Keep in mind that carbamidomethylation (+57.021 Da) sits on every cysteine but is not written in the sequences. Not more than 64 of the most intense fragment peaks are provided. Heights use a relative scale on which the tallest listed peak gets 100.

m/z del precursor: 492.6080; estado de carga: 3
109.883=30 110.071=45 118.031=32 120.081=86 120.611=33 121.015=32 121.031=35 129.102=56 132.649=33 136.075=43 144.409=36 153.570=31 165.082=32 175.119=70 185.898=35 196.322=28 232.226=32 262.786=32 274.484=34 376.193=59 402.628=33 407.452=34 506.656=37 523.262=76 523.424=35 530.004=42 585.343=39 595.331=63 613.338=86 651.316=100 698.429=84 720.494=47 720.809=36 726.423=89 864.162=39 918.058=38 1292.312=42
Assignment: RGLGAGTLVQFSNR [90%]
Elemental formula: C63H106N22O19
Calculated mass: 1474.8005 Da
Error: +1.2 ppm
Matched intensity: 43%
Interpreted peaks: 120.08 [immonium F], 175.12 [y1], 376.19 [y3], 523.26 [y4], 585.34 [a7], 595.33 [b7-H2O], 613.34 [b7], 651.32 [y5], 698.43 [a8], 726.42 [b8]

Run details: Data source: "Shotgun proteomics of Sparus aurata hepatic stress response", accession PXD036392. Sample from Sparus aurata. Experimental condition: material: liver; trial: overcrowding; time: 54 days. Digestion was done with trypsin. Mass spectrometer used: Q Exactive.